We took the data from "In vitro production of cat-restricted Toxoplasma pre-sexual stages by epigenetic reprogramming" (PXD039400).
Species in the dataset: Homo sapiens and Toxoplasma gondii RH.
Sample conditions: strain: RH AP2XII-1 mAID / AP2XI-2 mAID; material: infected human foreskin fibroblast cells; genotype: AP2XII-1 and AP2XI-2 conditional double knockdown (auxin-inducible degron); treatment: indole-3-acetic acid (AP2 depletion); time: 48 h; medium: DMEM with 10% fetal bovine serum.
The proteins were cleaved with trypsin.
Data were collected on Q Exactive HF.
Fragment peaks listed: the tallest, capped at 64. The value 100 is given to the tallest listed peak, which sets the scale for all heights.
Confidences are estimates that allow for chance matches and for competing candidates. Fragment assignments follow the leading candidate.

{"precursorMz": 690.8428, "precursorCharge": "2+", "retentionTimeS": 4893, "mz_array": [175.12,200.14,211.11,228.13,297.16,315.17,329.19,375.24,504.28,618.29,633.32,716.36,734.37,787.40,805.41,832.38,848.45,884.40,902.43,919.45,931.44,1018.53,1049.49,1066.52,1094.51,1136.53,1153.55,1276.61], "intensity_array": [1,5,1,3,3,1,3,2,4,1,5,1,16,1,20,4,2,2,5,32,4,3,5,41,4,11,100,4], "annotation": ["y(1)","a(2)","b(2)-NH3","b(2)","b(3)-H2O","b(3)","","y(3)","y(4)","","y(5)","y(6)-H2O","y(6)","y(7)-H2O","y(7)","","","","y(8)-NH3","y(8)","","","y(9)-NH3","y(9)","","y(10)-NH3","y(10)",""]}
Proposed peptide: NLSFNATEESIR
Assignment confidence: firm
Mods: none
Molecular formula: C58H93N17O22
Monoisotopic mass: 1379.6681 Da
Explained intensity: 90%
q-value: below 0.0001
Species: Toxoplasma gondii
Neutral mass: 1379.671 Da